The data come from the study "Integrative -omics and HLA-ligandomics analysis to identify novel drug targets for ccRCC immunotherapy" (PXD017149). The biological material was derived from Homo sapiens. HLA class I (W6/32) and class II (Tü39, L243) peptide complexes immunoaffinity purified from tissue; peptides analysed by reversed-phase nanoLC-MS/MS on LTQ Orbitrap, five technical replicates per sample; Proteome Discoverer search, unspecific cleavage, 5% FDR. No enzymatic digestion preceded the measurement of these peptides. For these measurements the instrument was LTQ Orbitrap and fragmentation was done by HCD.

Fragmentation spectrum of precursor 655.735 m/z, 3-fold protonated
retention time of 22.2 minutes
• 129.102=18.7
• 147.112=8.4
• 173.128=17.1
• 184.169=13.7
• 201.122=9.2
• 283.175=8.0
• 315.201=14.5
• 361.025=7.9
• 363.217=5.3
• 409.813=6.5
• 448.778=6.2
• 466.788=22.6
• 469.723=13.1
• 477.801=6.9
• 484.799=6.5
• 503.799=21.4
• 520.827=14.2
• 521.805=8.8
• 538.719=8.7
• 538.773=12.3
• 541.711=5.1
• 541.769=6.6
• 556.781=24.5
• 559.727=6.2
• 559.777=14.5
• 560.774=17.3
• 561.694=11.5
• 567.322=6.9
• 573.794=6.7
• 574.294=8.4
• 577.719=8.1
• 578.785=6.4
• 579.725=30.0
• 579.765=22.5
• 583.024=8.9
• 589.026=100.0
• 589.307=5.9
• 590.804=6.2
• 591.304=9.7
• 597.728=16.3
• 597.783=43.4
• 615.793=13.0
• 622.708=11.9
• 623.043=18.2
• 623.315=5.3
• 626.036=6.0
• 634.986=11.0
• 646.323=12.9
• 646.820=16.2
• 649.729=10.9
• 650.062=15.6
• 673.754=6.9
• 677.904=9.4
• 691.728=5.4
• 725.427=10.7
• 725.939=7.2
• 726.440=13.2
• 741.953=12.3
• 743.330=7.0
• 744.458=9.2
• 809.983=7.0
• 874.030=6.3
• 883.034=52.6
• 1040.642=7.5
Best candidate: VTPGKKAAATPAKKTVTPAK
Confidence in the match: fairly high
Alternative assignments: none close
Formula: C88H157N25O25
Intensity explained: 40%
Bonds covered: 9 of 19
Source protein: Nucleolin (NCL, P19338)
Measured neutral mass: 1964.183 Da
Stretches of unproven order: P3-K5, A7-T10, P11-K13, K14-T15, V16-T17, P18-A19
Identified fragments:
y1-H2O: 129.102
y1: 147.112
a2: 173.128
b2: 201.122
internal-PGK: 283.175
y3: 315.201
y10 2+: 520.827
y18 3+: 589.026
y19 3+: 622.708
y19 3+ M+1: 623.043
precursor-H2O 3+: 649.729
precursor-H2O 3+ M+1: 650.062
y14 2+: 677.904
b15 2+: 725.939
y15 2+: 741.953
y7: 744.458
y18-H2O 2+: 874.030
y18 2+: 883.034
y10: 1040.642